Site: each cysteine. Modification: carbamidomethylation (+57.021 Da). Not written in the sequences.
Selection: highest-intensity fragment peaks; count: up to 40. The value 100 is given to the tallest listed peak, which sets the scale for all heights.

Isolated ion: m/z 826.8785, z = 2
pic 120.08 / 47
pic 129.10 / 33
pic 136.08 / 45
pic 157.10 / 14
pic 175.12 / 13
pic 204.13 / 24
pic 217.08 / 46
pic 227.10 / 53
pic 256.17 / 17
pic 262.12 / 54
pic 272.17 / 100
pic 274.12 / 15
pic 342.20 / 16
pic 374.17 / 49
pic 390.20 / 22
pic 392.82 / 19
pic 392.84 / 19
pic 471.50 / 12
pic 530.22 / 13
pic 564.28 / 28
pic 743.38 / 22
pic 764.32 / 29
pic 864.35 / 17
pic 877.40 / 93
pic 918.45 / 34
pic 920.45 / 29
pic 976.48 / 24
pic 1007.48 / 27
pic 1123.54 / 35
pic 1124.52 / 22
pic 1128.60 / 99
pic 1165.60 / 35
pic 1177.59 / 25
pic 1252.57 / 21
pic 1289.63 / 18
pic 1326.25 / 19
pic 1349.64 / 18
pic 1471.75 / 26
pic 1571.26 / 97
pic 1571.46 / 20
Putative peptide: TDSPEFVLNEMAN(+0.98)GK
How sure: high, 95%
Could also be: -
Mods: deamidation on N13 | Molecular formula: C70H109N17O27S | Theoretical neutral mass: 1651.7400 Da | Precursor error: +1.5 ppm | Intensity explained: 33% | Backbone bonds with an ion: 9 of 14 | Protein: TGc domain-containing protein (A0A5K4F232) | Protein's organism: Schistosoma mansoni | Precursor neutral mass: 1651.742 Da
Peaks accounted for: 877.40 = y8, 374.17 = int PEF, 120.08 = imm(F), 217.08 = b2, 1123.54 = y10, 129.10 = y1-H2O, 764.32 = y7, 976.48 = y9, 204.13 = y2, 390.20 = y4, 1252.57 = y11, 1349.64 = y12

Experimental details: The sample was prepared from Schistosoma mansoni. Sample conditions: material: esophageal fragment of adult worm; time: adult, 45 days after mouse infection. The digest was prepared with trypsin. Instrument for these spectra: Q Exactive HF.